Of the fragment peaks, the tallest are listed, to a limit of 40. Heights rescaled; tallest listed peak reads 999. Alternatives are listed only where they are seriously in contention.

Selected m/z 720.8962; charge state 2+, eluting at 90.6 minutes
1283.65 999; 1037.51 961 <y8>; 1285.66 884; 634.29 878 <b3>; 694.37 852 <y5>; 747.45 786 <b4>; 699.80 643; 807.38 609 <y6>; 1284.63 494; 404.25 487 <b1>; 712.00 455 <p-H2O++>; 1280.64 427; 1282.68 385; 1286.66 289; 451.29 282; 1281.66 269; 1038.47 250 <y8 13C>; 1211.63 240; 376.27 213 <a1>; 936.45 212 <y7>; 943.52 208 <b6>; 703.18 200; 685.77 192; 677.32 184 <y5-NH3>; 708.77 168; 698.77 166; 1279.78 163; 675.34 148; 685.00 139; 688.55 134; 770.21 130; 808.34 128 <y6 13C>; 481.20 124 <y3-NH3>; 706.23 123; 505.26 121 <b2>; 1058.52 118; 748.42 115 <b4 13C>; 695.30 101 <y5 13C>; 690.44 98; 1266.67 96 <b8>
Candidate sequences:
#1 [+304.2071]-VTEIPVC[+57.0215]YR [firm, 99%]
Elemental formula: C58[13C]7H106N14[15N]2O18S
Intensity explained: 50%
Cleavages seen: 6 of 8
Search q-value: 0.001
Order not fixed by the main ion series: P5-V6, C7-Y8

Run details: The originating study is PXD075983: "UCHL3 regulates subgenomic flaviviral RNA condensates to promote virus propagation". Organism(s): Homo sapiens. The enzyme used for digestion was trypsin. Peptides were fragmented with CID and the spectra were recorded on Q Exactive HF. Fragment m/z values are accurate only to about 0.5.